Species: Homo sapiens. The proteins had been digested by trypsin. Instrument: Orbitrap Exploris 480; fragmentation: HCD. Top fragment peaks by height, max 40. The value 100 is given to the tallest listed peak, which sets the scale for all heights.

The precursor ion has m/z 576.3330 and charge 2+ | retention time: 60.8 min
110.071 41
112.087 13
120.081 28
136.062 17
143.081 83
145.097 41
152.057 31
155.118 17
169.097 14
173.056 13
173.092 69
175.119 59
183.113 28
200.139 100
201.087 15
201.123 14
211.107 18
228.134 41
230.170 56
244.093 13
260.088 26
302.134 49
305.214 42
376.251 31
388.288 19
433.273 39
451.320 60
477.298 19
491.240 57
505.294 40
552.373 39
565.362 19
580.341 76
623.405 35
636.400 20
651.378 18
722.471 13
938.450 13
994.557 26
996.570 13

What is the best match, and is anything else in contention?
#1 NLSDVATK[+304.2071], 99%

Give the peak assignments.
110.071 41 ?
112.087 13 ?
120.081 28 ?
136.062 17 ?
143.081 83 ?
145.097 41 ?
152.057 31 ?
155.118 17 ?
169.097 14 ?
173.056 13 ?
173.092 69 ?
175.119 59 ?
183.113 28 ?
200.139 100 a2
201.087 15 ?
201.123 14 ?
211.107 18 b2-17
228.134 41 b2
230.170 56 ?
244.093 13 ?
260.088 26 ?
302.134 49 internal SDV
305.214 42 whole tag
376.251 31 ?
388.288 19 ?
433.273 39 ?
451.320 60 y1
477.298 19 ?
491.240 57 ?
505.294 40 ?
552.373 39 y2
565.362 19 ?
580.341 76 ?
623.405 35 y3
636.400 20 ?
651.378 18 ?
722.471 13 y4
938.450 13 ?
994.557 26 ?
996.570 13 ?

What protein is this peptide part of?
Junction plakoglobin (JUP, P14923), residues 378 to 385.